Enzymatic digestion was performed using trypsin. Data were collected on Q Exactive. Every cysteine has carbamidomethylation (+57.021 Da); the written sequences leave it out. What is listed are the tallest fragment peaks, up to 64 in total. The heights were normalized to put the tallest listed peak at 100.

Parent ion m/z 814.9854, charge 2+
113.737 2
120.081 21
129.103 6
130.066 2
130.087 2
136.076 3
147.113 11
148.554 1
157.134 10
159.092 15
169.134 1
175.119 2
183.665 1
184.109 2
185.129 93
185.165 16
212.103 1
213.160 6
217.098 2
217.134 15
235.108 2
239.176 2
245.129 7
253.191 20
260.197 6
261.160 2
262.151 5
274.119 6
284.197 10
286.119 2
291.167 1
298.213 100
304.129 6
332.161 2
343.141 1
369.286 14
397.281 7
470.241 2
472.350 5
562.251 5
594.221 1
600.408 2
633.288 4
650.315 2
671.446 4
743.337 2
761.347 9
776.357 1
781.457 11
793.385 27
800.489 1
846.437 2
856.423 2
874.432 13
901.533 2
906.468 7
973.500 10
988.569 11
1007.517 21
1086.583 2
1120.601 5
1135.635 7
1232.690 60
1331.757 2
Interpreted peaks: y1 147.113, y2 260.197, y4 472.350, y5 600.408, y6 671.446, y7 800.489, y8 901.533, y9 988.569, y10 1135.635, y11 1232.690, y12 1331.757, b2 185.129, b3 298.213, b4 397.281, y1-H2O 129.103, y1-NH3 130.087, a2 157.134, a4 369.286, int(LV-CO) 185.165, int(LV) 213.160, int(FS-H2O) 217.098, int(PF-CO) 217.134, int(FS) 235.108, int(PF) 245.129, int(ALV) 284.197, int(PFS) 332.161, int(PFSTE) 562.251, int(PFSTEA) 633.288, imm(F) 120.081
Peptide call: IALVPFSTEAQIVLK (0.99)
Modified residues: none
Mass error: +0.8 ppm
Bonds covered: 12 of 14
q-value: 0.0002